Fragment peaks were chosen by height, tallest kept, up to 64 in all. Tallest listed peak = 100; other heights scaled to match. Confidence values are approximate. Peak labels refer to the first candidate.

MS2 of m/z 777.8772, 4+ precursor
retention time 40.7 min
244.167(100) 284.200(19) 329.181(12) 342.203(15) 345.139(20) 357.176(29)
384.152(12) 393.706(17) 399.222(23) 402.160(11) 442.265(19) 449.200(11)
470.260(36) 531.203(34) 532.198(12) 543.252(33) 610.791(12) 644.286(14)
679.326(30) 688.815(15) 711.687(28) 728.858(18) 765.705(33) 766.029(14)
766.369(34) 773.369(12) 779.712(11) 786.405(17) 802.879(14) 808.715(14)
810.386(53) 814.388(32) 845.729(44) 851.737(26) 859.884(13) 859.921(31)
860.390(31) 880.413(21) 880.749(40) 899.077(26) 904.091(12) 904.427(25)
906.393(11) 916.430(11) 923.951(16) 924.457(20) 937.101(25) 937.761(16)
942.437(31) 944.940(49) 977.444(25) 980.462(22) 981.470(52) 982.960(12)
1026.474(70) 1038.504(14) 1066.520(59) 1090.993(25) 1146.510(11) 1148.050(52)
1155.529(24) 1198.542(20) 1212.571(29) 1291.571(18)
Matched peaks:
mz,ion
244.167,y2
786.405,y7
393.706,y7 2+
610.791,y11 2+
679.326,y12 2+
728.858,y13 2+
810.386,y14 2+
859.921,y15 2+
923.951,y16 2+
981.470,y17 2+
1066.520,y19 2+
1148.050,y20 2+
765.705,y20 3+
1212.571,y21 2+
808.715,y21 3+
880.413,y23 3+
904.091,y24 3+
942.437,y25 3+
284.200,b3
399.222,b4
470.260,b5
814.388,b8
977.444,b9
944.940,b17 2+
980.462,b18 2+
442.265,a5
773.369,parent-H2O 4+
342.203,internal LID
345.139,internal SQE
357.176,internal LDQ
402.160,internal DASQ
449.200,internal YGLD
880.749,y23 3+ isotope
904.427,y24 3+ isotope
924.457,y16 2+ isotope
First choice: GLIDASQEYGLDQVYVHAFTDGRDVDPK
Est. probability: 0.99
Formula: C137H206N36O47
Mass error: -1.3 ppm
Matched intensity: 61%
Cleavages seen: 16 of 27
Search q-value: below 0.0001
Residues the ladder does not order: G1-I3, S6-Q7, G10-L11, F19-D21, G22-D26, P27-K28

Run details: Species: Flavobacterium sp. F52. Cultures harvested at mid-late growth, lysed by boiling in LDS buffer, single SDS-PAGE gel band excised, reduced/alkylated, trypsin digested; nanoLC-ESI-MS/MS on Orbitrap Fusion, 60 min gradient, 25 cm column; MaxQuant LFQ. Experimental condition: strain: DSM2064 (UW101); material: whole cells; medium: minimal A medium with glucose. Digestion: trypsin. The instrument in this experiment was Orbitrap Fusion.